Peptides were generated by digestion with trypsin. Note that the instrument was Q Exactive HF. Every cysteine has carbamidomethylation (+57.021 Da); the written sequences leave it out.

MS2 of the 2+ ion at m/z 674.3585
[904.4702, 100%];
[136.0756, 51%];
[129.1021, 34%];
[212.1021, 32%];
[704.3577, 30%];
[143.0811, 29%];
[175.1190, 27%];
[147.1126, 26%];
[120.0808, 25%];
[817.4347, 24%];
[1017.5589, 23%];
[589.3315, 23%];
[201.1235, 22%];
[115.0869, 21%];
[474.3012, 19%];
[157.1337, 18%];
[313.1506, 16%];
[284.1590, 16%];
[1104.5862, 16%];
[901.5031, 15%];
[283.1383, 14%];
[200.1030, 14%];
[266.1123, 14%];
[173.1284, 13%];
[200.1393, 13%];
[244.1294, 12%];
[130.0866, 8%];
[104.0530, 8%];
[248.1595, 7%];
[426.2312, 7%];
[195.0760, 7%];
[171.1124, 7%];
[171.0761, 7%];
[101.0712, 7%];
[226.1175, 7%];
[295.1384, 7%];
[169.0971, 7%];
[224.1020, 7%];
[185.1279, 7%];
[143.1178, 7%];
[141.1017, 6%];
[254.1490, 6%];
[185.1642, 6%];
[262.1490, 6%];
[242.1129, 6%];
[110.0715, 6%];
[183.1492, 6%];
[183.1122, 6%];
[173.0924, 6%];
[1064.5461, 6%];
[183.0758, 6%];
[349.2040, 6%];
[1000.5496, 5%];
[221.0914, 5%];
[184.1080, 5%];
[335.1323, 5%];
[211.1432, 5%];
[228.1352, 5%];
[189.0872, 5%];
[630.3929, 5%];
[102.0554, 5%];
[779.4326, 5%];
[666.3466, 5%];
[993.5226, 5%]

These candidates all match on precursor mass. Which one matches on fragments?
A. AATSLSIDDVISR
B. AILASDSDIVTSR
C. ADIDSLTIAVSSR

The peptide is AATSLSIDDVISR (A). The b and y ion matches total 11 for A, 3 for B and 2 for C.

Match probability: 99%
Marked peaks:
115.0869,a2
143.0811,b2
171.0761,internal TS-H2O
173.0924,internal AT
173.1284,internal SL-CO
175.1190,y1
183.1122,internal SL-H2O
189.0872,internal TS
201.1235,internal SL
226.1175,b3-H2O
244.1294,b3
262.1490,y2
313.1506,b4-H2O
426.2312,b5-H2O
474.3012,y4
589.3315,y5
704.3577,y6
817.4347,y7
904.4702,y8
1000.5496,y9-NH3
1017.5589,y9
1104.5862,y10